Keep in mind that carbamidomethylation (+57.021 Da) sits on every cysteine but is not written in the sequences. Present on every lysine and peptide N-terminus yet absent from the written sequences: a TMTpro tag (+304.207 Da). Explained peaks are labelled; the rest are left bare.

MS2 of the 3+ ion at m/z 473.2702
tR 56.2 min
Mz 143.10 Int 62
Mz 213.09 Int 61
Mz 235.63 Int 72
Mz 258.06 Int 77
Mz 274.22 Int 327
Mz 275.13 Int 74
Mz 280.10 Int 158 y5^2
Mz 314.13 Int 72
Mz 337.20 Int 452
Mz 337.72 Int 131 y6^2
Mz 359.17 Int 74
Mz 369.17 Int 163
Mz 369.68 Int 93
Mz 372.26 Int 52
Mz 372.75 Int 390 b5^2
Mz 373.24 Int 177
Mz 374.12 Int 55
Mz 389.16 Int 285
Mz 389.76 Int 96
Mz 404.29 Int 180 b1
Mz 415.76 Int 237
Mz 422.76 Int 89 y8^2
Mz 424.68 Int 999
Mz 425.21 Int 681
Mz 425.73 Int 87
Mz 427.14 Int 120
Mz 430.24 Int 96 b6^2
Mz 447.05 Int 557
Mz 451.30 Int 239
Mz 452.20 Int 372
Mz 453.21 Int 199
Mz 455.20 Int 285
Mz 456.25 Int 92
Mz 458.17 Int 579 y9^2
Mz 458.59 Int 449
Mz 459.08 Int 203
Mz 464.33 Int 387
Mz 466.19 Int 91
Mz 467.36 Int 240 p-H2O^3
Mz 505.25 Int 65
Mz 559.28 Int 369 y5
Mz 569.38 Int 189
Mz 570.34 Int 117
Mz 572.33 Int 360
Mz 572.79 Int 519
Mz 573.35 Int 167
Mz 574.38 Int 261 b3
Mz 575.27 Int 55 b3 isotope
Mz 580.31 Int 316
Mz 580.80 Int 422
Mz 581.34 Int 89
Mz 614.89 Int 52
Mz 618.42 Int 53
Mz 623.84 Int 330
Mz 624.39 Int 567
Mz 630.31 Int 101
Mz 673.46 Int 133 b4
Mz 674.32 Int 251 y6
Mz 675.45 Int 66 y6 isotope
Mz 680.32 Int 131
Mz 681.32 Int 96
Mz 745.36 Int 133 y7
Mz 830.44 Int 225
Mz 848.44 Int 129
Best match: VVAVADPDTAR
Probability correct: 0.90
Other candidates: none found
Elemental formula: C55[13C]7H105N15[15N]2O20; Calculated monoisotopic mass: 1416.7897 Da; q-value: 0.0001; Source protein: Inositol 2-dehydrogenase (iolG, A0A291QML2); Taxon: Streptomyces formicae; Residues whose order the peaks leave open: P7-R11

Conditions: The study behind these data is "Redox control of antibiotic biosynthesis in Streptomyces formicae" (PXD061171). The sample derives from Streptomyces formicae. Sample conditions: material: whole-cell biomass; medium: SFM agar; time: 5 days growth. Protein digestion was performed with trypsin. Fragmentation by CID; spectra measured on Orbitrap Eclipse. Fragments were measured at unit resolution, so match them within 0.5 m/z.